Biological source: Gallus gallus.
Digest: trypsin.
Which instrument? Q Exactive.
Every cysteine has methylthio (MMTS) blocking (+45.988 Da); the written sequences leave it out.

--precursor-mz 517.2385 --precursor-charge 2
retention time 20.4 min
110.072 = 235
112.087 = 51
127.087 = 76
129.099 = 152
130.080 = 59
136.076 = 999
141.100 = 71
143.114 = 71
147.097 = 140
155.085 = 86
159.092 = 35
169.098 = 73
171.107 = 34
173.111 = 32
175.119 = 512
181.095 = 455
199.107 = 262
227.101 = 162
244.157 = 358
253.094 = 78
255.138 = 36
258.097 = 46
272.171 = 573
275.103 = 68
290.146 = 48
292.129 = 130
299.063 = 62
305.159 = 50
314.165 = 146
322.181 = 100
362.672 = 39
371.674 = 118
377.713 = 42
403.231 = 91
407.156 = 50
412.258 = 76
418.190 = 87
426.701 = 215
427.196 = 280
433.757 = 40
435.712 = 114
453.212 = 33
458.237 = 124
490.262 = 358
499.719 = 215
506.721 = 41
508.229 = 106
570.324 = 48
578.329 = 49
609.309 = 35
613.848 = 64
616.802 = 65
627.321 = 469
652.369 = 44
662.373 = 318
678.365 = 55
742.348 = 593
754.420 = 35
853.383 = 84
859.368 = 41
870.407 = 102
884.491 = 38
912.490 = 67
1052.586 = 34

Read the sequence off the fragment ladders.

At charge 2+, a precursor m/z of 517.2385 gives a neutral mass of 1032.462 Da.

Series: y; read from: C-terminus; start: water plus a proton (19.018):
y1 175.119: +156.101 = R
y2 290.146: +115.027 = D
y3 403.231: +113.085 = L/I
y4 490.262: +87.031 = S
y5 627.321: +137.059 = H
y6 742.348: +115.027 = D
y7 870.407: +128.059 = Q
From the final y ion to the whole peptide (MH+): 163.06 = Y

b ions read from the N-terminal end; the starting point is a proton (1.007):
b2 292.129: +291.122 = a gap, perhaps Q + Y
b3 407.156: +115.027 = D

The peptide assignment is YQDHSLDR, for which the calculated mass is 1032.462 Da. Note that the steps do not separate L from I.

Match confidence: 99%
Ion assignments: H immonium (110.072), R-NH3 immonium (112.087), Y immonium (136.076), y1 (175.119), int. DH (253.094), b2-NH3 (275.103), y2 (290.146), b2 (292.129), y5-H2O^2 (305.159), y5^2 (314.165), y6-H2O^2 (362.672), y6^2 (371.674), y3 (403.231), b3 (407.156), y7-H2O^2 (426.701), y7-NH3^2 (427.196), y7^2 (435.712), int. DHSL (453.212), y4 (490.262), precursor-H2O^2 (508.229), y5-H2O (609.309), y5 (627.321), y6 (742.348), y7-NH3 (853.383), y7 (870.407)